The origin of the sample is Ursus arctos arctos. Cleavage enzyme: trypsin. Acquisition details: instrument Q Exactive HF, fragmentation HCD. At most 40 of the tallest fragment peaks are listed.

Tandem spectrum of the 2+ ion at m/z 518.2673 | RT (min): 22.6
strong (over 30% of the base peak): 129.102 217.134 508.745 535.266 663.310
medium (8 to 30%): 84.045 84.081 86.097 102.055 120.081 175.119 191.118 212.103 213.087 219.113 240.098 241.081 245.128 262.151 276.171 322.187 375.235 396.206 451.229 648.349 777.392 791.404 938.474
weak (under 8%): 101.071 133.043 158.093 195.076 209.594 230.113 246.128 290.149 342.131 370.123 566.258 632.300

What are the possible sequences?
PFKPDEFR (near certain)

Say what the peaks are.
175.119	y1
322.187	y2
451.229	y3
566.258	y4
663.310	y5
791.404	y6
396.206	y6^2+
938.474	y7
245.128	b2
158.093	y1-NH3
217.134	a2
213.087	internal PD
276.171	internal FK
342.131	internal PDE
84.045	imm E-H2O
84.081	imm K-NH3
102.055	imm E
120.081	imm F

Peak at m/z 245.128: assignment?
The peak at m/z 245.128 comes from b2, that is, the first 2 residues (PF), charge 1+.

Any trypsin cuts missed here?
None present.

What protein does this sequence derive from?
Histidine-rich glycoprotein (HRG, A0A452RLF2, Ursus americanus), residues 274 to 281 (other genes whose proteins hold it: 1).

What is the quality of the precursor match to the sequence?
The mass error is +1.5 ppm, as the calculated m/z is 518.2665.